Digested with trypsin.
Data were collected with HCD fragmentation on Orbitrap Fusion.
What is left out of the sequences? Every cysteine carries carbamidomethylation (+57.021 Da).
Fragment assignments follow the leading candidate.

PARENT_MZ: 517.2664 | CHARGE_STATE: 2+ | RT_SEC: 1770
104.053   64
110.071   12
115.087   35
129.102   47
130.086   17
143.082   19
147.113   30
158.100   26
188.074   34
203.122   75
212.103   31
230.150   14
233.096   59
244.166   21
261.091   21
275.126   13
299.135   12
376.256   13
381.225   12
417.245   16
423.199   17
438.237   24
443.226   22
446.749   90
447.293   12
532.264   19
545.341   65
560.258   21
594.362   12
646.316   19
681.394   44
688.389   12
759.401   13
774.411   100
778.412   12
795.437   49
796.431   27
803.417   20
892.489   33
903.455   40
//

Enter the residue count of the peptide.
9 residues.

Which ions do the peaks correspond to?
104.05 [imm(M)], 110.07 [imm(H)], 129.10 [y1-H2O], 130.09 [y1-NH3], 147.11 [y1], 203.12 [a2], 244.17 [y2], 381.23 [y3], 423.20 [internal DGLH], 688.39 [y6], 803.42 [y7]

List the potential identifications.
MVDGLHHPK, 99%
Apparently also in the isolation window: AAPNSFATKK/2 at m/z 517.78, with 143.08 [b2], 376.26 [y3], 447.29 [y4], 594.36 [y5], 681.39 [y6], 795.44 [y7], 892.49 [y8]